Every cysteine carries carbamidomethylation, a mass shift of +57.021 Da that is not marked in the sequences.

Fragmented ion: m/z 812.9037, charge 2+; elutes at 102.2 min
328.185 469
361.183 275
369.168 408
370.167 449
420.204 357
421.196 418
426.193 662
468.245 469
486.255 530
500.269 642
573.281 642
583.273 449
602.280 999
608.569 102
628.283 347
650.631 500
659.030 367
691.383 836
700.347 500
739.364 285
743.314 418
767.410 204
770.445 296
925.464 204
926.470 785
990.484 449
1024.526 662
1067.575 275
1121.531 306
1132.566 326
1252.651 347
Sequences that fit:
1) TGVDIDVGTALYASDK 90%
Modified residues: none; Theoretical neutral mass: 1623.7992 Da; Intensity explained: 33%; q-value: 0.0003
Ions assigned:
328.185 469 int(VDI)
361.183 275 ?
369.168 408 ?
370.167 449 ?
420.204 357 y4
421.196 418 ?
426.193 662 ?
468.245 469 b5-H2O
486.255 530 b5
500.269 642 ?
573.281 642 ?
583.273 449 y5
602.280 999 ?
608.569 102 ?
628.283 347 ?
650.631 500 ?
659.030 367 ?
691.383 836 ?
700.347 500 b7
739.364 285 b8-H2O
743.314 418 ?
767.410 204 ?
770.445 296 ?
925.464 204 y9
926.470 785 ?
990.484 449 ?
1024.526 662 y10
1067.575 275 ?
1121.531 306 y11-H2O
1132.566 326 ?
1252.651 347 y12

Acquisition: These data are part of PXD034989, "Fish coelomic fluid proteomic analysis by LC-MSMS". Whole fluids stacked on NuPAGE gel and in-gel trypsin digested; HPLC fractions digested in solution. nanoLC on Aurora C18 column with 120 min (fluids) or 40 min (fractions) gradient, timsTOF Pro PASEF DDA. Digest: trypsin. Measurements were performed with timsTOF Pro as the instrument.